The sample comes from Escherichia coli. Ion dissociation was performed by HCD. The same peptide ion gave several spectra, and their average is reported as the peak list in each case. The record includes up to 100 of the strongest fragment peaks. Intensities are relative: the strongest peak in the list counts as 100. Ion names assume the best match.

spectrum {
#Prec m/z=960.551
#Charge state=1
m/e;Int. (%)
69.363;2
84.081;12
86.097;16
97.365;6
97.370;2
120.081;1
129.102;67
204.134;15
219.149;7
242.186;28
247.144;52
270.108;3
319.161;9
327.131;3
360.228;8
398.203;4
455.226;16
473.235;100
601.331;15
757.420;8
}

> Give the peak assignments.
m/z 204.134: y2
m/z 319.161: y3
m/z 473.235: y5
m/z 601.331: y6
m/z 247.144: b2
m/z 360.228: b3
m/z 757.420: b7
m/z 129.102: y1-H2O
m/z 219.149: a2
m/z 242.186: IK internal
m/z 270.108: PGN[Deamidated] internal
m/z 327.131: PGN[Deamidated]G internal
m/z 398.203: KPGN[Deamidated] internal
m/z 84.081: imm(K-NH3)
m/z 86.097: imm(L/I)
m/z 120.081: imm(F)

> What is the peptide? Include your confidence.
VFIKPGN[Deamidated]GK (confidence 0.99)

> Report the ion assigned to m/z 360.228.
Peak at m/z 360.228, assigned b3: the first 3 residues (VFI), charge 1+.

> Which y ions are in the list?
y2, y3, y5 and y6.

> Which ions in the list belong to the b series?
b2, b3 and b7.